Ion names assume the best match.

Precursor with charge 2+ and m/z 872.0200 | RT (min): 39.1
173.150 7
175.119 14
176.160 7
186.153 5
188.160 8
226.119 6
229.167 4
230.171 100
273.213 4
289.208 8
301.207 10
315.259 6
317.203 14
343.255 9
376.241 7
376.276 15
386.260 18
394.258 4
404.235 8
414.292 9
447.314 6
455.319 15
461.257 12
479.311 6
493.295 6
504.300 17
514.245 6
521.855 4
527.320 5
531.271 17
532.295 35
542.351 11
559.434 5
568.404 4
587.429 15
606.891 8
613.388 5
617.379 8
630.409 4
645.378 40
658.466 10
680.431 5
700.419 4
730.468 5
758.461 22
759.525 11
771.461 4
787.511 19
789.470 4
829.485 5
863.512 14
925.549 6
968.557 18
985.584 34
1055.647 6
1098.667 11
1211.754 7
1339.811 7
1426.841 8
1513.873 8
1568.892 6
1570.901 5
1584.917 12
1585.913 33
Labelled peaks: y1 (175.119); tag ion (230.171); a1 (289.208); b1 (317.203); a2 (376.241); b2 (404.235); b3 (461.257); y6(2+) (493.295); a4 (504.300); y4-NH3 (514.245); y4 (531.271); b4 (532.295); int LPK[TMT6plex] (568.404); b8(2+) (606.891); a5 (617.379); b5 (645.378); int PK[TMT6plex]PQ (680.431); a6 (730.468); b6 (758.461); precursor-NH3(2+) (863.512); y6-NH3 (968.557); y6 (985.584); y7 (1098.667); y8 (1211.754); y10 (1339.811); y11 (1426.841)
Match: [TMT6plex]-SSGALLPK[TMT6plex]PQMR
Confidence in the match: probable, 90%
Could also be: none close
Mods: a TMT 6/10/11-plex tag on the N-terminus and a TMT 6/10/11-plex tag on K8 | Calculated monoisotopic mass: 1742.0279 Da | Mass error: -1.4 ppm | Intensity explained: 58% | Protein match: Cytochrome c oxidase subunit 6C (Cox6c, Q9CPQ1) | Residues: 2-13 | Species: Mus musculus | Stretches of unproven order: P7-K8, P9-M11

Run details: The sample is from Mus musculus. Experimental condition: material: skeletal muscle. The enzyme used for digestion was trypsin. The data come from Q Exactive HF.